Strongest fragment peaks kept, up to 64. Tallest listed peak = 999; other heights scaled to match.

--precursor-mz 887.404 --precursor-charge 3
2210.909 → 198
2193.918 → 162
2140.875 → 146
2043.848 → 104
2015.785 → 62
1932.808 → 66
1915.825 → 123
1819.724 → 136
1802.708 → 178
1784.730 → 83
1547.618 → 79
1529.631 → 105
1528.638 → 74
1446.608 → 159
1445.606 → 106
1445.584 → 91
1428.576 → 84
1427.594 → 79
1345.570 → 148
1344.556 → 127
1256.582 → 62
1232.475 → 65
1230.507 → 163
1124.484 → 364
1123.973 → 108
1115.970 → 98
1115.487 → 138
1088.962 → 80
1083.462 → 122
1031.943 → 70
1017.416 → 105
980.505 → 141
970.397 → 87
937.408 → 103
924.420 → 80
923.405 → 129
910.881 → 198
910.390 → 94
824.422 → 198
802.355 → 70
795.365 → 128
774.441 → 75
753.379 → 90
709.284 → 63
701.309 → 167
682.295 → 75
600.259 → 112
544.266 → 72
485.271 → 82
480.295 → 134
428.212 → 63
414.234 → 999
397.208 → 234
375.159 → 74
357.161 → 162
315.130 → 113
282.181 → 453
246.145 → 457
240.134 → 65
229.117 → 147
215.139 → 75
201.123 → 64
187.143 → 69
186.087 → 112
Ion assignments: 246.145 is y2, 414.234 is y4, 485.271 is y5, 215.139 is b2, 795.365 is b6, 923.405 is b8, 1083.462 is b9, 1230.507 is b10, 1344.556 is b11, 1445.606 is b12, 1819.724 is b16, 910.390 is b16^2, 1932.808 is b17, 1123.973 is b20^2, 229.117 is y2-NH3, 397.208 is y4-NH3, 824.422 is y8-NH3, 357.161 is b3-H2O, 1427.594 is b12-H2O, 1428.576 is b12-NH3, 1528.638 is b13-H2O, 1529.631 is b13-NH3, 1802.708 is b16-NH3, 1915.825 is b17-NH3, 2043.848 is b18-H2O, 1115.487 is b20-NH3^2, 187.143 is a2, 186.087 is int. NA, 240.134 is int. APA, 282.181 is int. PAL, 315.130 is int. ENA, 428.212 is int. IENA, 709.284 is int. PWHGAC[Carbamidomethyl], 1345.570 is b11 isotope, 1446.608 is b12 isotope
Top candidate: LTC[Carbamidomethyl]PWHGAC[Carbamidomethyl]FNTTTGDIENAPALN (0.99)
PTMs: carbamidomethylation on C3 and carbamidomethylation on C9
Monoisotopic mass: 2659.1795 Da
Share of listed intensity explained: 64%
Bond coverage: 12 of 23
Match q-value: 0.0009
Measured neutral mass: 2659.190 Da

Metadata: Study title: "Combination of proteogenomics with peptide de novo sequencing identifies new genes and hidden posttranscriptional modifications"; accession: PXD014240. The sample originates from Sordaria macrospora. Sample details: strain: R19027 (wild type); genotype: wild type; genome: PRJNA391581; material: mycelium; time: 7 days; medium: BMM liquid medium; method: trypsin digestion, pH 8. Peptides were generated by digestion with trypsin.